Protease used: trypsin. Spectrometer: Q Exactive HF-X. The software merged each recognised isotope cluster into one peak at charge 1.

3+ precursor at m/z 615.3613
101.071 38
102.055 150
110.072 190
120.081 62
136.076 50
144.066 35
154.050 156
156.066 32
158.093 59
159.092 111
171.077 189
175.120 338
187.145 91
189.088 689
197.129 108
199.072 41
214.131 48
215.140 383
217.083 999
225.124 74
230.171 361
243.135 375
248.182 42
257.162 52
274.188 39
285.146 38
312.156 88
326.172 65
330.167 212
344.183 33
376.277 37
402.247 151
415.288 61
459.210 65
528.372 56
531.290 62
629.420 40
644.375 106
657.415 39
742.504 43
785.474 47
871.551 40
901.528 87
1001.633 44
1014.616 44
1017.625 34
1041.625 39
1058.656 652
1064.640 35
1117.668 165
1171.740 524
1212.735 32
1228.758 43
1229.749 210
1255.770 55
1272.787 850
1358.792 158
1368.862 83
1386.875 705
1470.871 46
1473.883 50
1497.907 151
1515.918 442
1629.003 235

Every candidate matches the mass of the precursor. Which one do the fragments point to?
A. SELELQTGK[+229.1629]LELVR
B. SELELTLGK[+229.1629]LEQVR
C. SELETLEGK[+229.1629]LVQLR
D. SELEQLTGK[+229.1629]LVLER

B, sequence SELELTLGK[+229.1629]LEQVR. b and y ions matched in the spectrum: 6 for A, 12 for B, 5 for C and 5 for D.

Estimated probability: 99%
Peak assignments: 101.071: imm. Q; 102.055: imm. E; 158.093: y1-NH3; 175.120: y1; 187.145: internal LT-CO; 189.088: a2; 197.129: internal LT-H2O; 199.072: b2-H2O; 215.140: internal LT; 217.083: b2; 225.124: internal EL-H2O; 230.171: tag ion; 243.135: internal EL; 257.162: y2-NH3; 274.188: y2; 312.156: b3-H2O; 326.172: internal ELT-H2O; 330.167: b3; 344.183: internal ELT; 402.247: y3; 415.288: internal GK[+229.1629]; 459.210: b4; 528.372: internal LGK[+229.1629]; 531.290: y4; 629.420: internal TLGK[+229.1629]; 644.375: y5; 657.415: internal GK[+229.1629]LE; 1001.633: y6; 1041.625: y7-NH3; 1058.656: y7; 1171.740: y8; 1255.770: y9-NH3; 1272.787: y9